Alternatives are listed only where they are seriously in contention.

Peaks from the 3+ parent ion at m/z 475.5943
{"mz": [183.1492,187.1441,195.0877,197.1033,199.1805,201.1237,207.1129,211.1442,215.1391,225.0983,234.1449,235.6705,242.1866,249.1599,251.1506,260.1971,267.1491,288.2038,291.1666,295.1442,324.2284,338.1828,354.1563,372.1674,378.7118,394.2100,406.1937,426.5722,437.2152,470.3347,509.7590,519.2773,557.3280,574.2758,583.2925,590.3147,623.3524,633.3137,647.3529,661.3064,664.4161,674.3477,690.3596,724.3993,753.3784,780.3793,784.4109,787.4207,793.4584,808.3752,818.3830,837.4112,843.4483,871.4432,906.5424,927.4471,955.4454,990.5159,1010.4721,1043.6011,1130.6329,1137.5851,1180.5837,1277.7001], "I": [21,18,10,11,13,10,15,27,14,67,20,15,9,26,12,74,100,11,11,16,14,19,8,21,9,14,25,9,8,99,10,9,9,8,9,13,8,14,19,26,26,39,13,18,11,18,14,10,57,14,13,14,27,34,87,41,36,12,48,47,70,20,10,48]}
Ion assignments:
183.15,int. PL-28
187.14,y3(2+)
195.09,int. GH
197.10,int. SH-28
211.14,int. PL
225.10,int. SH
235.67,y4(2+)
242.19,y2-18
251.15,int. HL
260.20,y2
267.15,a2
295.14,b2
324.23,int. PLL
338.18,int. SHL
354.16,int. FSH-18
372.17,int. FSH
426.57,y11(3+)
437.22,int. HLEG
470.33,y4
583.29,b10(2+)
664.42,y6
793.46,y7
818.38,b7
906.54,y8
927.45,a8
955.45,b8
1043.60,y9
1130.63,y10
1277.70,y11
Best candidate: FFSHLEGHPLLK, 0.99
Mods: none
Formula: C69H101N17O16
Explained intensity: 63%
Backbone bonds with an ion: 10 of 11
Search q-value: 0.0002
Protein match: Midasin (MDN1, Q12019)
Position in protein: 2160-2171
Taxon: Saccharomyces cerevisiae
Residues whose order the peaks leave open: L11-K12

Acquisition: The sample was obtained from Saccharomyces cerevisiae. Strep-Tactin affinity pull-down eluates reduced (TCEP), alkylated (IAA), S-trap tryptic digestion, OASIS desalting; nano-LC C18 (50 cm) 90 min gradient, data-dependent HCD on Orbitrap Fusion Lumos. The sample: material: affinity pull-down eluate. Protein cleavage by trypsin. MS instrument: Orbitrap Fusion Lumos. Where isotope peaks gave a fragment's charge, it was converted to its singly charged m/z.